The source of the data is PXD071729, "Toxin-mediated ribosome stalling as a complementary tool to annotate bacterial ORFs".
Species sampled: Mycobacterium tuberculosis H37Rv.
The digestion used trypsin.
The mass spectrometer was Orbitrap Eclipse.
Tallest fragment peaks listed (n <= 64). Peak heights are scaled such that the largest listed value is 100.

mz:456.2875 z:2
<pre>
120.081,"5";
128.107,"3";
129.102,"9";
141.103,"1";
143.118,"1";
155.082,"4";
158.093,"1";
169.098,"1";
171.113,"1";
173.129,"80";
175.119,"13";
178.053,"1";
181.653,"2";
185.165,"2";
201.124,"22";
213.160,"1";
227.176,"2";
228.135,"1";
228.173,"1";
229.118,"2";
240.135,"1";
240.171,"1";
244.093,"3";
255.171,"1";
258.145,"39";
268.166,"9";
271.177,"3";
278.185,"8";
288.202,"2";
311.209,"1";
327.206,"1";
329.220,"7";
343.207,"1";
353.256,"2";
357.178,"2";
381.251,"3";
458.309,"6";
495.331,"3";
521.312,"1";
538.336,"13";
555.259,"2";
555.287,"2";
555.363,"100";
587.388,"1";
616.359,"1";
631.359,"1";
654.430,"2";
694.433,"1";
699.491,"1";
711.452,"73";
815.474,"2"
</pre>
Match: SIGVPGILR (very high, 99%)
Calculated mass: 910.5600 Da
Precursor mass error: +0.5 ppm
Matched intensity: 86%
Cleavages seen: 6 of 8
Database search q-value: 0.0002
Taxon: Mycobacterium tuberculosis
Precursor neutral mass: 910.560 Da
Order not shown by the fragments: S1-I2, G6-I7
Labelled peaks: 143.118 [internal IG-CO], 155.082 [internal PG], 158.093 [y1-NH3], 171.113 [internal IG], 173.129 [a2], 175.119 [y1], 201.124 [b2], 227.176 [internal IL], 240.135 [b3-H2O], 258.145 [b3], 268.166 [internal PGI], 271.177 [y2-NH3], 278.185 [y5++], 288.202 [y2], 381.251 [internal PGIL], 458.309 [y4], 538.336 [y5-NH3], 555.363 [y5], 654.430 [y6], 694.433 [y7-NH3], 711.452 [y7]